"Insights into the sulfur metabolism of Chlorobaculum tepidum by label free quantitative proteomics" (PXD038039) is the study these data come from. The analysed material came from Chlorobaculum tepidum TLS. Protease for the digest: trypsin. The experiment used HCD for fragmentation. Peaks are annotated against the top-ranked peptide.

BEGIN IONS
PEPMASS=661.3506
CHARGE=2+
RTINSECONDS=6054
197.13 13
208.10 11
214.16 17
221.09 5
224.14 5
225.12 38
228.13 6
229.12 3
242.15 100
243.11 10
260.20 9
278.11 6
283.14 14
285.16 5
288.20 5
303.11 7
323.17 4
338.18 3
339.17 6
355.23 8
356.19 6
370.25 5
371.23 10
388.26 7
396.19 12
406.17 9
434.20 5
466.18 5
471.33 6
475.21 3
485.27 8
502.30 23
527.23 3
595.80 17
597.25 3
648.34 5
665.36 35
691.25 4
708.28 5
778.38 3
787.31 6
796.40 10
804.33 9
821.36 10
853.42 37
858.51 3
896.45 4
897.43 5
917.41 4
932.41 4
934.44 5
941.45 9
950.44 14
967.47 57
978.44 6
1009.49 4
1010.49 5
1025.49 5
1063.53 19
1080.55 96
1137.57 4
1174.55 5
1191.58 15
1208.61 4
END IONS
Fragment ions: 260.20: y2 +IK, 388.26: y3 +Q, 502.30: y4 +N, 665.36: y5 +Y, 796.40: y6 +M, 853.42: y7 +G, 967.47: y8 +N, 1080.55: y9 +L, 1208.61: y10 +Q, 242.15: b2 +IQ, 355.23: b3 +L, 934.44: b8, 370.25: y3-H2O, 371.23: y3-NH3, 485.27: y4-NH3, 648.34: y5-NH3, 950.44: y8-NH3, 1063.53: y9-NH3, 1191.58: y10-NH3, 224.14: b2-H2O, 225.12: b2-NH3, 917.41: b8-NH3, 214.16: a2, 228.13: int(LN), 243.11: int(NQ), 278.11: int(YN), 285.16: int(LNG), 303.11: int(NGM), 356.19: int(QLN), 406.17: int(YNQ), 466.18: int(NGMY)
Ranking: {"IQLNGMYNQIK": 0.99}
Mods: none
Formula: C58H96N16O17S
Monoisotopic mass: 1320.6860 Da
Intensity explained: 74%
Backbone bonds with an ion: 9 of 10
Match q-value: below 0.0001
Protein match: Photosystem P840 reaction center, large subunit (CT2020, Q8KAY0)
Location: 398-408
Taxon: Chlorobaculum tepidum
Order not shown by the fragments: I10-K11